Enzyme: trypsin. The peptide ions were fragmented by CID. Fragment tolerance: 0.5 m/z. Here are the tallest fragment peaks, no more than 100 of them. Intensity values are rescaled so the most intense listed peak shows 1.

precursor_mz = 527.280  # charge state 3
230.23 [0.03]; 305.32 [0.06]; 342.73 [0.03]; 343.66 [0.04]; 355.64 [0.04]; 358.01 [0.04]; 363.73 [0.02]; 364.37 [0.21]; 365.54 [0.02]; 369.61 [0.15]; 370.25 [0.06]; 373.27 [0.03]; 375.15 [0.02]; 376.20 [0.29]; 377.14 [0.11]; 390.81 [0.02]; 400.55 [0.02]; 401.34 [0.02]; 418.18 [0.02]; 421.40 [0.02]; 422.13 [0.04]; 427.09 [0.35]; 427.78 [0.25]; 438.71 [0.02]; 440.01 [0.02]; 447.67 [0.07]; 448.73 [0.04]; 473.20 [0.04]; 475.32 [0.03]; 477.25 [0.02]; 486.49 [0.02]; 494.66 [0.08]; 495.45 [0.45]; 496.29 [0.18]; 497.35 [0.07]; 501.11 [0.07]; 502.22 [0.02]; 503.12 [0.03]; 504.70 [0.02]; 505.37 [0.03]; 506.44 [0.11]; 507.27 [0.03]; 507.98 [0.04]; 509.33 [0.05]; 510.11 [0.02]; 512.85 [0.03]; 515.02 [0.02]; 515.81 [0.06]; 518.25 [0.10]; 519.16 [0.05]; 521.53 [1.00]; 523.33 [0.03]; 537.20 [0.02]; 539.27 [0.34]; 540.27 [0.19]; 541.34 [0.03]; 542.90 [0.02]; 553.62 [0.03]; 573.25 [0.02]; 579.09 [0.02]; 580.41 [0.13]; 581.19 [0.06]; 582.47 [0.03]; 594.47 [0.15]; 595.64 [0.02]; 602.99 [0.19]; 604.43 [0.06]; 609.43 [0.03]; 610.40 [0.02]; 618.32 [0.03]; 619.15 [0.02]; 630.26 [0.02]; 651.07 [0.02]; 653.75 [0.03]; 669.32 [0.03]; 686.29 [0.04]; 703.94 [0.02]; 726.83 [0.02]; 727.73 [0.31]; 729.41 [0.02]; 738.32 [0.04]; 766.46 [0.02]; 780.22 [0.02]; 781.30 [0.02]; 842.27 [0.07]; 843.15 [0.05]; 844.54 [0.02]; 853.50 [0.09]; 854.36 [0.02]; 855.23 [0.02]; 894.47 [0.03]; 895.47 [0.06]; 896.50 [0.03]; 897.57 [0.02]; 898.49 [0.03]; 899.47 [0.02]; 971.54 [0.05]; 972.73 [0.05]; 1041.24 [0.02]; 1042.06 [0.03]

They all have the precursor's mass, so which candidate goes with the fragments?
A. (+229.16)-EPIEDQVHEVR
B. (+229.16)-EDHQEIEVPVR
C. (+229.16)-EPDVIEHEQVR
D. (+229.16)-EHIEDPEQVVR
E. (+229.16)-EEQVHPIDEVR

Option: D; peptide: (+229.16)-EHIEDPEQVVR. Count of matched b and y ions: 3 for A, 4 for B, 2 for C, 21 for D and 5 for E.

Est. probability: 0.99
Peak identities: y3 373.27, y6^2+ 364.37, y8 971.54, b3 609.43, b4 738.32, b4^2+ 369.61, b5 853.50, b5^2+ 427.09, prec-H2O^3+ 521.53, b5 isotope 854.36